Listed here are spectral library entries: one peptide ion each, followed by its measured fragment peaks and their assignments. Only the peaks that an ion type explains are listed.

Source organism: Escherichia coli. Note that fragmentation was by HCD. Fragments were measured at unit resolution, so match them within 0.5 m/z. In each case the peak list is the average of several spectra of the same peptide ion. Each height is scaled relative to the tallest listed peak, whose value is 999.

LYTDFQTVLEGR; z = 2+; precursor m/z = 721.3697
136.03 | 756 (Y immonium)
249.11 | 757 (a2+)
277.18 | 524 (b2+)
474.33 | 249 (y4+)
674.42 | 522 (y6+)
675.38 | 239 (y6+ iso1)
712.48 | 293 (precursor-H2O++)
802.49 | 474 (y7+)
803.50 | 238 (y7+ iso1)
949.65 | 332 (y8+)
1064.60 | 348 (y9+)
1065.54 | 286 (y9+ iso1)
1165.58 | 999 (y10+)
1166.53 | 845 (y10+ iso1)
Confidence in the match: 0.99